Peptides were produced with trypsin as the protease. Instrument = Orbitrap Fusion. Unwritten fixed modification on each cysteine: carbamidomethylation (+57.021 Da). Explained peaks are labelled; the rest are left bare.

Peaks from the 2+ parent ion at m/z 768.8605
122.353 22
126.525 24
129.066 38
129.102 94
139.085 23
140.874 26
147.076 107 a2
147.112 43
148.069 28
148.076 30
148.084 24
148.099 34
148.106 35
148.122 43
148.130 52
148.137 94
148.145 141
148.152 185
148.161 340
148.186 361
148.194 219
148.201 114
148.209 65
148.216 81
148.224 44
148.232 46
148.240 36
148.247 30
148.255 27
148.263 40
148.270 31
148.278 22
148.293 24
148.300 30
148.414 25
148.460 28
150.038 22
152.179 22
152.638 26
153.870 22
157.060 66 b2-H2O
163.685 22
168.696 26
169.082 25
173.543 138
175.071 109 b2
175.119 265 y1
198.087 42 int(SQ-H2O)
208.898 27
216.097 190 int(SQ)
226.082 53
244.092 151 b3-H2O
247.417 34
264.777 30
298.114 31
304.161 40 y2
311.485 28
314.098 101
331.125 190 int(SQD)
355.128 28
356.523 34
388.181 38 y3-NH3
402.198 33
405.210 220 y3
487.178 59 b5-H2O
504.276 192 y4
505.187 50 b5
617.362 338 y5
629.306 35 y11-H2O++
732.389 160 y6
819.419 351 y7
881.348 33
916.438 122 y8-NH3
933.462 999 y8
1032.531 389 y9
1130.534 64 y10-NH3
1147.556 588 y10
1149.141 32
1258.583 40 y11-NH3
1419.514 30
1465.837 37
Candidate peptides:
* SSSQDVNSDIVTER (99%)
Modifications: none | Share of listed intensity explained: 59% | Backbone bonds with an ion: 11 of 13 | Measured neutral mass: 1535.706 Da